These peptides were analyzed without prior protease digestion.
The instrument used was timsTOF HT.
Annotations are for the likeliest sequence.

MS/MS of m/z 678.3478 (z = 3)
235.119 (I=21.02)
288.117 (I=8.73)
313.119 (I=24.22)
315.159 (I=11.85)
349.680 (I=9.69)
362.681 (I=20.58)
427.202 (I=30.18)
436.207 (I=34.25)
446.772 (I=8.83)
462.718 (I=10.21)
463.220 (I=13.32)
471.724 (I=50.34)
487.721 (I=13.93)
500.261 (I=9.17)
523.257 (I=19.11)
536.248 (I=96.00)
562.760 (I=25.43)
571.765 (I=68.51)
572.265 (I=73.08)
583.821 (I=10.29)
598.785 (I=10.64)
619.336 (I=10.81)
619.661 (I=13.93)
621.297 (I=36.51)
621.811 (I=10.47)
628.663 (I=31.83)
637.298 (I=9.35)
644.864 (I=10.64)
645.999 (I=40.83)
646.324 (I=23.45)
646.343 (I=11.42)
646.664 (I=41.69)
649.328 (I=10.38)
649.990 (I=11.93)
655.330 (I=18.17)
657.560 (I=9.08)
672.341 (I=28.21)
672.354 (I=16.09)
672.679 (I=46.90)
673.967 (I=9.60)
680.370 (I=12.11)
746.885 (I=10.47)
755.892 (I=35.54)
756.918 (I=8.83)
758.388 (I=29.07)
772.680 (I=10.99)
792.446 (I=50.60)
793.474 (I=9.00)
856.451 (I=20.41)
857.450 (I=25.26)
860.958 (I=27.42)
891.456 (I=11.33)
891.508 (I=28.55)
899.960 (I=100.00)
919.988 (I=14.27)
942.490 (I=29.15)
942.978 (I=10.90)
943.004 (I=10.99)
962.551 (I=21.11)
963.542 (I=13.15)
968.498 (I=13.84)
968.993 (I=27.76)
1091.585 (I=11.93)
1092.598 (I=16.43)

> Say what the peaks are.
ion	m/z
y2	313.12
y4	523.26
y6	792.45
y7	891.51
y8	962.55
y9	1091.59
y11^2	646.34
y13^2	758.39
y15^2	856.45
y16^2	899.96
y17^2	968.50
y17^3	646.00
b2	235.12
b6	655.33
b8^2	436.21
b9^2	471.72
b10^2	536.25
b11^2	571.77
b12^2	621.30
b14^2	755.89
b16^2	860.96
b17^2	942.49
y16-NH3^2	891.46
b5-H2O	500.26
b7-H2O^2	362.68
b8-H2O^2	427.20
b9-H2O^2	462.72
b11-H2O^2	562.76
b14-H2O^2	746.89
precursor-H2O^3	672.34
precursor-NH3^3	672.68
internal SEA	288.12
b11^2 iso1	572.27
y17^2 iso1	968.99

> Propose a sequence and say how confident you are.
PHSPVHSEAEAVLRPLYM
Conf.: 0.99
Close rivals: -